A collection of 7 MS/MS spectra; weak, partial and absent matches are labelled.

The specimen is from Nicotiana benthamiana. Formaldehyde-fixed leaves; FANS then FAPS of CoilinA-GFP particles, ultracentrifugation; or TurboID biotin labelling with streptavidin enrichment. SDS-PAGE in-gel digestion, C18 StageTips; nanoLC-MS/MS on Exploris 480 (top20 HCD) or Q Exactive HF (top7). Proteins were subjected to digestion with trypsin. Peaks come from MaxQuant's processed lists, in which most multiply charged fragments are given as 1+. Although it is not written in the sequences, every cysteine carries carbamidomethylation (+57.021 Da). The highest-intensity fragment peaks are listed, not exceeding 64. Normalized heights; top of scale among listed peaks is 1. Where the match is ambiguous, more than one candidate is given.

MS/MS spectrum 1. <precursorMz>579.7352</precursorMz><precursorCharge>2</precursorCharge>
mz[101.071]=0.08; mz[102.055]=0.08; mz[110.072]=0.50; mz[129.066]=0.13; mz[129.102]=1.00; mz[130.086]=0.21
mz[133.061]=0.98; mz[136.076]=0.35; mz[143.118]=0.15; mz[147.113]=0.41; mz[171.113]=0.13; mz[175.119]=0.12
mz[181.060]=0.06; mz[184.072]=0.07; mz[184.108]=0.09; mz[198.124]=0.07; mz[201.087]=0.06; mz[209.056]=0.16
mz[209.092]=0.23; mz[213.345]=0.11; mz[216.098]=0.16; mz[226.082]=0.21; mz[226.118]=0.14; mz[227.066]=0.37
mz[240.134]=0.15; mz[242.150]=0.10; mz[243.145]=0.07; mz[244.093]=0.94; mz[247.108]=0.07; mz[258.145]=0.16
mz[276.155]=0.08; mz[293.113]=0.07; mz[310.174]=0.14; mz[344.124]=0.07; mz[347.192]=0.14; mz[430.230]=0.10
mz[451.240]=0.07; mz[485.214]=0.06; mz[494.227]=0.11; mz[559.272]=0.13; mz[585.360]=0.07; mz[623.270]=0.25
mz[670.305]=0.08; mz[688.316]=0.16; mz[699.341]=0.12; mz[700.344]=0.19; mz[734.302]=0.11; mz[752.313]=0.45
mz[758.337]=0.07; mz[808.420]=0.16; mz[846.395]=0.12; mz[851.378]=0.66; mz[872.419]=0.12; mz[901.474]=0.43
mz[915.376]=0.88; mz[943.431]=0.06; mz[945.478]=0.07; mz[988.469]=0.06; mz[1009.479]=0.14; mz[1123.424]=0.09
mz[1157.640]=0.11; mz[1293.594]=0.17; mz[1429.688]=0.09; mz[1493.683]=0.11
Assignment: DQYEQ[Deamidated]M[Oxidation]AEK (0.99)
Monoisotopic mass: 1157.4547 Da
Explained intensity: 54%
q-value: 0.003
From protein: Keratin, type I cytoskeletal 16 (KRT16, P08779)
Fragment annotation: 147.113 y1+ | 276.155 y2+ | 347.192 y3+ | 494.227 y4+ | 623.270 y5+ | 752.313 y6+ | 915.376 y7+ | 244.093 b2+ | 129.102 y1-H2O+ | 130.086 y1-NH3+ | 258.145 y2-H2O+ | 430.230 y4-CH4SO+ | 559.272 y5-CH4SO+ | 688.316 y6-CH4SO+ | 734.302 y6-H2O+ | 851.378 y7-CH4SO+ | 226.082 b2-H2O+ | 227.066 b2-NH3+ | 216.098 a2+ | 101.071 immonium Q | 102.055 immonium E | 136.076 immonium Y

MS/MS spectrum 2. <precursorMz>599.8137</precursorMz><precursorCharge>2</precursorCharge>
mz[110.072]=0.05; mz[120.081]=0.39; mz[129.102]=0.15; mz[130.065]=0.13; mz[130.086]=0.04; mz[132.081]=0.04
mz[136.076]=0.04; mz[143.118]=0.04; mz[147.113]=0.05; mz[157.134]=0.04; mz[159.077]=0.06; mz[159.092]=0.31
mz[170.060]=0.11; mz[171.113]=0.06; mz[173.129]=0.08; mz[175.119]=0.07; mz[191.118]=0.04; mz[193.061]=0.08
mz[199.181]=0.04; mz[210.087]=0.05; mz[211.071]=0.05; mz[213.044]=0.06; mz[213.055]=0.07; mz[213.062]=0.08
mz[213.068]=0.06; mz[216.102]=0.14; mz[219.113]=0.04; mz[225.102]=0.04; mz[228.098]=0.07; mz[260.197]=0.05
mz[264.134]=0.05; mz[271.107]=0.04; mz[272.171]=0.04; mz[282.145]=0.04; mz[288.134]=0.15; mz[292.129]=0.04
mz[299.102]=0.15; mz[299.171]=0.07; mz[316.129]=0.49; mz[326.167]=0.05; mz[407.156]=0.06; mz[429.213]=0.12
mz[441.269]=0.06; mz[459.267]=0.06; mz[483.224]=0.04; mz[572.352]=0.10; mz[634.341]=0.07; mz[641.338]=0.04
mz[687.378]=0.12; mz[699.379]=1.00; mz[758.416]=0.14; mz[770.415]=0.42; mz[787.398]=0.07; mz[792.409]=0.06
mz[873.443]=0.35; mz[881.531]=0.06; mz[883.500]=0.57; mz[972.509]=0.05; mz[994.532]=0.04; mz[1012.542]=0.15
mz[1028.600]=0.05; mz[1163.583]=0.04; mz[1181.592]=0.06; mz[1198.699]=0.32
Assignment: WELAPK[Formyl]SSPR (0.80)
Fragment annotation: 175.119 y1+ | 272.171 y2+ | 699.379 y6+ | 770.415 y7+ | 883.500 y8+ | 1012.542 y9+ | 316.129 b2+ | 429.213 b3+ | 994.532 y9-H2O+ | 288.134 a2+ | 159.092 immonium W

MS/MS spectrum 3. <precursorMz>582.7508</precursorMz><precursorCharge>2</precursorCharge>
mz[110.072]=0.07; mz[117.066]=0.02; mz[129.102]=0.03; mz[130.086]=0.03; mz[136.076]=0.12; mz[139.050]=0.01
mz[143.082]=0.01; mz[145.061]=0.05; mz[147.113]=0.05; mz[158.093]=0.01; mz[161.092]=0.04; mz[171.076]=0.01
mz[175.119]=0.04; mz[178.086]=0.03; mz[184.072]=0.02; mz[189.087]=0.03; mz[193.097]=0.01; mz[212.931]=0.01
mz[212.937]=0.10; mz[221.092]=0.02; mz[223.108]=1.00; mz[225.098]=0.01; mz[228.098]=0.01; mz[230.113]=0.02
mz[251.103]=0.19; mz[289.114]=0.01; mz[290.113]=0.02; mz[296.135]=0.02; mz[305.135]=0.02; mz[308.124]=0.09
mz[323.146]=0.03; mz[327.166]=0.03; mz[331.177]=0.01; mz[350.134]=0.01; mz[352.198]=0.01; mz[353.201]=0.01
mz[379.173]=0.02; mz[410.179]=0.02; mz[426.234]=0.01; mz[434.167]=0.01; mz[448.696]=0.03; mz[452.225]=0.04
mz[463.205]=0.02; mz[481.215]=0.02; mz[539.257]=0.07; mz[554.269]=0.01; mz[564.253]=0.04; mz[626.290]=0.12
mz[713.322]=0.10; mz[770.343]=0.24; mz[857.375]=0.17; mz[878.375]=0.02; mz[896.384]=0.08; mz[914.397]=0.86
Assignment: SYGSGSSSGGYR (0.99)
Monoisotopic mass: 1163.4843 Da
Explained intensity: 81%
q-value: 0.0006
From protein: Keratin, type II cytoskeletal 1 (KRT1, P04264)
Peptide ends: one end was not made by the enzyme
Fragment annotation: 175.119 y1+ | 452.225 y4+ | 539.257 y5+ | 626.290 y6+ | 713.322 y7+ | 770.343 y8+ | 857.375 y9+ | 914.397 y10+ | 251.103 b2+ | 308.124 b3+ | 158.093 y1-NH3+ | 305.135 y6-NH3++ | 896.384 y10-H2O+ | 448.696 y10-H2O++ | 290.113 b3-H2O+ | 434.167 b5-H2O+ | 223.108 a2+ | 117.066 internal GS-CO | 145.061 internal GS | 193.097 internal YG-CO | 221.092 internal YG | 289.114 internal GSGS | 136.076 immonium Y

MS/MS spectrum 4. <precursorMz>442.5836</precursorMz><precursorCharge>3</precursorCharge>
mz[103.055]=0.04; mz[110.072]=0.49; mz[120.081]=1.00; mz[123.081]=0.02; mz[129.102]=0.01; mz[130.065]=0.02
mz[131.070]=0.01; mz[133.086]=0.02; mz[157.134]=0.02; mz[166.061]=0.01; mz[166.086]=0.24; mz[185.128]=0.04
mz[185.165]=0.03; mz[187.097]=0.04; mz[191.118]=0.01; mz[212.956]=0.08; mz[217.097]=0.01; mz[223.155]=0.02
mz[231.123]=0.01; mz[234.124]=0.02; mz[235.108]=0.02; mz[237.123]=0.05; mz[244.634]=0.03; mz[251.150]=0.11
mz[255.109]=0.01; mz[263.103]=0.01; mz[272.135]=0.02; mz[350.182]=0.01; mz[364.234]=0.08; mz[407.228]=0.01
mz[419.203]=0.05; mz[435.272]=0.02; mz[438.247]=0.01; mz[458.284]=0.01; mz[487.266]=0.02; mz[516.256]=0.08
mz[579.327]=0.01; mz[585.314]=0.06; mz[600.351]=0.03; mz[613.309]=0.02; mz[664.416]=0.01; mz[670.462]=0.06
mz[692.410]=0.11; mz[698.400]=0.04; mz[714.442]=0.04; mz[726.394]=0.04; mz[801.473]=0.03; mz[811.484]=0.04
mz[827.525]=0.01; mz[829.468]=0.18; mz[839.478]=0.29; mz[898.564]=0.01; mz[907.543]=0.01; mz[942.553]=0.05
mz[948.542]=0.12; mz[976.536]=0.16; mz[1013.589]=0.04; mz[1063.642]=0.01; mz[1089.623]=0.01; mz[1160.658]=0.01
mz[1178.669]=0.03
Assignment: FDRPPILHLAF (0.98)
Monoisotopic mass: 1324.7292 Da
Explained intensity: 76%
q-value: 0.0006
Peptide ends: one end was not made by the enzyme
Fragment annotation: 166.086 y1+ | 237.123 y2+ | 487.266 y4+ | 600.351 y5+ | 907.543 y8+ | 1063.642 y9+ | 1178.669 y10+ | 263.103 b2+ | 419.203 b3+ | 516.256 b4+ | 613.309 b5+ | 726.394 b6+ | 839.478 b7+ | 976.536 b8+ | 1089.623 b9+ | 1160.658 b10+ | 235.108 a2+ | 585.314 a5+ | 698.400 a6+ | 811.484 a7+ | 948.542 a8+ | 157.134 internal LA-CO | 185.128 internal LA | 223.155 internal LH-CO | 251.150 internal LH | 272.135 internal DR | 364.234 internal ILH | 435.272 internal LHLA | 110.072 immonium H | 120.081 immonium F

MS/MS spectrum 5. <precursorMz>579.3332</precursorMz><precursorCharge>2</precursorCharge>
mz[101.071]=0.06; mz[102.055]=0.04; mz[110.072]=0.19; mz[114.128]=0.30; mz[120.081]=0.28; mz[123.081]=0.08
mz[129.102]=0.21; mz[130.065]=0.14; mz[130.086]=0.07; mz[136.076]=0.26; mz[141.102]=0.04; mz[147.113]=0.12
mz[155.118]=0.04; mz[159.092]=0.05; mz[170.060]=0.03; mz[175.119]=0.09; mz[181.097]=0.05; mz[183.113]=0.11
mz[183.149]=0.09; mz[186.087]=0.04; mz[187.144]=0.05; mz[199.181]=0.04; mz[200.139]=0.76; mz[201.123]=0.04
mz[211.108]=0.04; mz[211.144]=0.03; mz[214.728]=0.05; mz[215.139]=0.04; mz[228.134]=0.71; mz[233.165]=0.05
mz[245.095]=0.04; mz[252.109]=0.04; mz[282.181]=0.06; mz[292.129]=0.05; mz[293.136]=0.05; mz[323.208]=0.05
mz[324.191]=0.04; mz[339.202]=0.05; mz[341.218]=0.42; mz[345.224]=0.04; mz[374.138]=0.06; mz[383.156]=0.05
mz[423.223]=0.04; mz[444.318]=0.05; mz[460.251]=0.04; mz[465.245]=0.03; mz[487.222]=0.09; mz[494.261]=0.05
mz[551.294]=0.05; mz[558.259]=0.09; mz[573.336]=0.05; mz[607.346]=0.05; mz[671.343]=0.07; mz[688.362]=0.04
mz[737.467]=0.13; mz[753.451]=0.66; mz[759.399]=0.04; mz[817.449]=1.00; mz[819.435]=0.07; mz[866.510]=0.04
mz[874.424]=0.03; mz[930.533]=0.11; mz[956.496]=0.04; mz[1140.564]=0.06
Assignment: NLIPM[Oxidation]EIALK (0.55)
Fragment annotation: 147.113 y1+ | 444.318 y4+ | 817.449 y7+ | 930.533 y8+ | 228.134 b2+ | 341.218 b3+ | 129.102 y1-H2O+ | 130.086 y1-NH3+ | 753.451 y7-CH4SO+ | 211.108 b2-NH3+ | 323.208 b3-H2O+ | 324.191 b3-NH3+ | 200.139 a2+ | 183.149 internal IP-CO | 211.144 internal IP | 245.095 internal PM[Oxidation] | 374.138 internal PM[Oxidation]E | 487.222 internal IPM[Oxidation]E | 558.259 internal PM[Oxidation]EIA | 671.343 internal PM[Oxidation]EIAL | 102.055 immonium E

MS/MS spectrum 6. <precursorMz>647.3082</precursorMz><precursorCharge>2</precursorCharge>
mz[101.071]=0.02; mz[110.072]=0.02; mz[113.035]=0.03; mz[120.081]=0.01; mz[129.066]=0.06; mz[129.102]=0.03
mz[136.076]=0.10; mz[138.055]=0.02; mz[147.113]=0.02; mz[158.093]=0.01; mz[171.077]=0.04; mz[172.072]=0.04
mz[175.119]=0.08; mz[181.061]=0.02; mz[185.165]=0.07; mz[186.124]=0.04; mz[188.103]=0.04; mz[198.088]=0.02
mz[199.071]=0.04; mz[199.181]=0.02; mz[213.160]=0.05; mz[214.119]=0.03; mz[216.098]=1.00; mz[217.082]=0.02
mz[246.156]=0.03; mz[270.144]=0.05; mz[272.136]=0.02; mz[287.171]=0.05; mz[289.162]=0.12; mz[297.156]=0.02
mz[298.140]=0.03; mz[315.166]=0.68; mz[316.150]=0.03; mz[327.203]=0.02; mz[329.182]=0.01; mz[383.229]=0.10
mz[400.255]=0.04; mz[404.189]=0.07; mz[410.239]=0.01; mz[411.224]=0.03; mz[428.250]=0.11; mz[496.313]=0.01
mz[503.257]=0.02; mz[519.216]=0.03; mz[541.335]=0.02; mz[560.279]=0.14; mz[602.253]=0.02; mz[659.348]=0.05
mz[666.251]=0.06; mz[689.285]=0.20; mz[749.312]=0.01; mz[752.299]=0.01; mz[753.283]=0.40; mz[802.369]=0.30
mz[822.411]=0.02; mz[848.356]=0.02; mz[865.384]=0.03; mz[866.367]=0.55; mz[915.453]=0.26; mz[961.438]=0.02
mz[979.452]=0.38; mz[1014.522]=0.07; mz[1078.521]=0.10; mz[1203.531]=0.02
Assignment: SQVIVM[Oxidation]DAN[Deamidated]GSR (0.65)
Fragment annotation: 175.119 y1+ | 866.367 y8+ | 979.452 y9+ | 1078.521 y10+ | 216.098 b2+ | 315.166 b3+ | 428.250 b4+ | 158.093 y1-NH3+ | 602.253 y6-H2O+ | 802.369 y8-CH4SO+ | 848.356 y8-H2O+ | 915.453 y9-CH4SO+ | 961.438 y9-H2O+ | 1014.522 y10-CH4SO+ | 198.088 b2-H2O+ | 199.071 b2-NH3+ | 297.156 b3-H2O+ | 298.140 b3-NH3+ | 410.239 b4-H2O+ | 411.224 b4-NH3+ | 188.103 a2+ | 287.171 a3+ | 400.255 a4+ | 185.165 internal VI-CO | 213.160 internal VI | 101.071 immonium Q

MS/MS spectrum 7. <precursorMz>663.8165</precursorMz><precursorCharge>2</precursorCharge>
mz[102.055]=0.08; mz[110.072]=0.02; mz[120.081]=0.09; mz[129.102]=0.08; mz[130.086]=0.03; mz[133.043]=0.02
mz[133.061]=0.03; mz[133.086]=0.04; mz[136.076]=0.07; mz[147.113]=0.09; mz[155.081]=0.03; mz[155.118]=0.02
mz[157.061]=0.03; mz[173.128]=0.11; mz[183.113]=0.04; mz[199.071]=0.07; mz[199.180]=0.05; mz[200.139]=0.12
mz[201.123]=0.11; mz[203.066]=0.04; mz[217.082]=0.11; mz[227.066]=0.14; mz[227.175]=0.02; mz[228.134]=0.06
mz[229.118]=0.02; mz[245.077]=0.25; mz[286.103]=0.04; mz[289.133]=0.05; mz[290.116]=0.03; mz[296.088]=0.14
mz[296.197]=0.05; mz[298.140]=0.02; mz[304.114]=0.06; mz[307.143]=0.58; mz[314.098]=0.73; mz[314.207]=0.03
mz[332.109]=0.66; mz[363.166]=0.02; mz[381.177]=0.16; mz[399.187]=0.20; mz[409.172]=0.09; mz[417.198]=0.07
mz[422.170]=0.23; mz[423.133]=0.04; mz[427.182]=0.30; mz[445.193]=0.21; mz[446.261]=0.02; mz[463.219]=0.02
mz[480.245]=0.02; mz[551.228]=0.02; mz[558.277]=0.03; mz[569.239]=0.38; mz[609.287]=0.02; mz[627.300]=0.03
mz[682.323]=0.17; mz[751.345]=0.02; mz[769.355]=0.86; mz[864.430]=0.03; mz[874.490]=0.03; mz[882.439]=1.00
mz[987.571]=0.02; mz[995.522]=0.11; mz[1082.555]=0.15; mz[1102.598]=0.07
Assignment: [Acetyl]-SDSIISIFDCK (0.90)
Monoisotopic mass: 1325.6173 Da
Explained intensity: 84%
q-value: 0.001
Fragment annotation: 147.113 y1+ | 307.143 y2+ | 422.170 y3+ | 569.239 y4+ | 682.323 y5+ | 769.355 y6+ | 882.439 y7+ | 995.522 y8+ | 1082.555 y9+ | 245.077 b2+ | 332.109 b3+ | 445.193 b4+ | 558.277 b5+ | 129.102 y1-H2O+ | 130.086 y1-NH3+ | 289.133 y2-H2O+ | 290.116 y2-NH3+ | 551.228 y4-H2O+ | 751.345 y6-H2O+ | 864.430 y7-H2O+ | 227.066 b2-H2O+ | 314.098 b3-H2O+ | 427.182 b4-H2O+ | 627.300 b6-H2O+ | 102.055 a1+ | 217.082 a2+ | 304.114 a3+ | 417.198 a4+ | 173.128 internal SI-CO | 183.113 internal SI-H2O | 199.180 internal II-CO | 201.123 internal SI | 203.066 internal DS | 227.175 internal II | 296.197 internal SII-H2O | 314.207 internal SII | 423.133 internal FDC | 463.219 internal SIFD | 120.081 immonium F | 133.043 immonium C(cam)